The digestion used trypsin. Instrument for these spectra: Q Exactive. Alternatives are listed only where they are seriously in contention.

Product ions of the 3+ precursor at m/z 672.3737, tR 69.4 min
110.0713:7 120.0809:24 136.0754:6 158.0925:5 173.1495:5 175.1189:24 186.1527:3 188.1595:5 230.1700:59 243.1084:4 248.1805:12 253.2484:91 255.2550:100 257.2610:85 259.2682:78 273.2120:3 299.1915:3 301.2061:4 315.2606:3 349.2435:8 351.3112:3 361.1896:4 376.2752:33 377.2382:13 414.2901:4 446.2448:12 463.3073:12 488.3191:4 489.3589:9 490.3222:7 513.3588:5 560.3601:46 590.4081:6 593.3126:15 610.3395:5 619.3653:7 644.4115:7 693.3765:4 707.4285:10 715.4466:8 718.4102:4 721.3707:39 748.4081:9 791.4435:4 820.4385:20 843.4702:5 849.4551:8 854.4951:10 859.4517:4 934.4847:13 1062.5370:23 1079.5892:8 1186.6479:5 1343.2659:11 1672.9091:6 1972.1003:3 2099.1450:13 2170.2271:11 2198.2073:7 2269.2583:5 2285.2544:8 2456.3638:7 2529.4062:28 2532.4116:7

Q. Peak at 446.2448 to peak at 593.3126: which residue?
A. The residue mass of phenylalanine (F) is 147.0684, which matches the gap of 147.0678.

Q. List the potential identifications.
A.
* [TMT6plex]-SEFQVNQVFFPSK[TMT6plex] (near certain, 99%)

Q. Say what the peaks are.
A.
| m/z | ion |
|---|---|
| 376.28 | y1 |
| 463.31 | y2 |
| 560.36 | y3 |
| 707.43 | y4 |
| 854.50 | y5 |
| 446.24 | b2 |
| 593.31 | b3 |
| 721.37 | b4 |
| 820.44 | b5 |
| 934.48 | b6 |
| 1062.54 | b7 |
| 693.38 | a4 |
| 120.08 | imm(F) |
| 230.17 | intact tag |

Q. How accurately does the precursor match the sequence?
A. With a calculated m/z of 672.3716, the error comes to +3.1 ppm.

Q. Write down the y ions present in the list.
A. y1, y2, y3, y4 and y5.

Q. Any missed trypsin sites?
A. None.

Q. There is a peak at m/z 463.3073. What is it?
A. The ion y2 accounts for m/z 463.3073: the last 2 residues (SK), charge 1+.